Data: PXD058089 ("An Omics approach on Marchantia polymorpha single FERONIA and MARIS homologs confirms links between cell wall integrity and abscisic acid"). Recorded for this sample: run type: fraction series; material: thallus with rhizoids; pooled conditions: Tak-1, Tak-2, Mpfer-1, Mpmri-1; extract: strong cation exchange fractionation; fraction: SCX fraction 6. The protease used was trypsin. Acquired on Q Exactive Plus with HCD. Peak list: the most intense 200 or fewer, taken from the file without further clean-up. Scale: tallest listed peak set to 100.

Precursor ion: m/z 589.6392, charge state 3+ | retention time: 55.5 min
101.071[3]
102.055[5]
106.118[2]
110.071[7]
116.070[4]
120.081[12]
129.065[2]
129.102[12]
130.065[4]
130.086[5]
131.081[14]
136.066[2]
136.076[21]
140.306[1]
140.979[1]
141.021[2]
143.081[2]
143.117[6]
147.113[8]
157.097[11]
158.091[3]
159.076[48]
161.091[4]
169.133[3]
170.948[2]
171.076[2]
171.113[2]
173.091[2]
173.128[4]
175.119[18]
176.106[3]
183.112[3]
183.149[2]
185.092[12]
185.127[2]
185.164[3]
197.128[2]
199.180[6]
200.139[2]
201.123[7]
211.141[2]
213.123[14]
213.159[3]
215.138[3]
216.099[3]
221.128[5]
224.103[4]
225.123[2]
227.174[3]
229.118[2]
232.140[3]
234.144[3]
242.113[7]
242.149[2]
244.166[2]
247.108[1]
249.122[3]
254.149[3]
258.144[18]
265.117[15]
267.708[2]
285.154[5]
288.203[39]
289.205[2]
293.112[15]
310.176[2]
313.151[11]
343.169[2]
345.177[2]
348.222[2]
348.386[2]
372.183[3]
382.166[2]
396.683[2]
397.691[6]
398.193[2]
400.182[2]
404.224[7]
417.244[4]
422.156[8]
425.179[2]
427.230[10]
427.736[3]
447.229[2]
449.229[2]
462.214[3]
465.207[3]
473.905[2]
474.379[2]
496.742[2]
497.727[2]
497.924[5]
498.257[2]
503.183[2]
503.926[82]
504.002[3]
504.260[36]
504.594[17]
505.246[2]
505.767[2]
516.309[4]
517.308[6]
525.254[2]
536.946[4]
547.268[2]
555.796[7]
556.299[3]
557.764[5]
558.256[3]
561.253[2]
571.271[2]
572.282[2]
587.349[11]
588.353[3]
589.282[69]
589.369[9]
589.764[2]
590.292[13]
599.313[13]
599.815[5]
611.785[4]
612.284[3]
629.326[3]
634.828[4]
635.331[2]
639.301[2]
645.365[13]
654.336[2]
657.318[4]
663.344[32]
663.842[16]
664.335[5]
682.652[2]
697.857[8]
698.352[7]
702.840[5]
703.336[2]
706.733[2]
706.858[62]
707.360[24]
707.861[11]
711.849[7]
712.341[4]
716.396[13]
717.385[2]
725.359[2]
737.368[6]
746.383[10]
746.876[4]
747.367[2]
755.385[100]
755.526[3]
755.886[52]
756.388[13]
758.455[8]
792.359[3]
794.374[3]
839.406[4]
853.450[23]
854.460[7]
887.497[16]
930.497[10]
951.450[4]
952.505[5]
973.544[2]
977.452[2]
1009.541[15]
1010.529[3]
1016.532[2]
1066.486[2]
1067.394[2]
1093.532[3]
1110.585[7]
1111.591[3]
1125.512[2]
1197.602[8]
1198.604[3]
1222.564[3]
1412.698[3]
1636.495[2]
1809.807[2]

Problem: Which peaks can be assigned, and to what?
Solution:
  175.119 y1
  288.203 y2
  417.244 y3
  516.309 y4
  587.349 y5
  716.396 y6
  853.450 y7
  427.230 y7²⁺
  1009.541 y9
  1110.585 y10
  555.796 y10²⁺
  599.313 y11²⁺
  634.828 y12²⁺
  663.344 y13²⁺
  1412.698 y14
  706.858 y14²⁺
  755.385 y15²⁺
  503.926 y15³⁺
  536.946 y16³⁺
  159.076 b2
  258.144 b3
  657.318 b8
  158.091 y1-NH3
  654.336 y13-H2O²⁺
  697.857 y14-H2O²⁺
  746.383 y15-H2O²⁺
  746.876 y15-NH3²⁺
  639.301 b8-H2O
  131.081 a2
  629.326 a8
  101.071 internal-GA-CO
  129.065 internal-GA
  129.102 internal-GV-CO
  143.117 internal-AV-CO
  157.097 internal-GV
  169.133 internal-VP-CO
  171.113 internal-AV
  185.092 internal-PS
  197.128 internal-VP
  201.123 internal-VE-CO
  216.099 internal-SGA
  224.103 internal-PSG-H2O
  229.118 internal-VE
  242.113 internal-PSG
  313.151 internal-PSGA
  345.177 internal-STGV
  400.182 internal-PSGAS
  102.055 Imm-E
  110.071 Imm-H
  289.205 y2 13C
  427.736 y7²⁺ 13C
  504.260 y15³⁺ 13C
  504.594 y15³⁺ 13C2
  556.299 y10²⁺ 13C
  588.353 y5 13C
  599.815 y11²⁺ 13C
  635.331 y12²⁺ 13C
  663.842 y13²⁺ 13C
  698.352 y14-H2O²⁺ 13C
  707.360 y14²⁺ 13C
  707.861 y14²⁺ 13C2
  755.886 y15²⁺ 13C
  756.388 y15²⁺ 13C2
  854.460 y7 13C
  1111.591 y10 13C

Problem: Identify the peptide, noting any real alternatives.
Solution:
1. SAVPSGASTGVHEAVELR	high
Another precursor seems to contribute: YEELQITAGR, charge 2, m/z 590.30; its peaks: y2 232.140, b2 293.112, y4 404.224, b3 422.156, y5 517.308, y6 645.365, y7 758.455, y8 887.497, y9 1016.532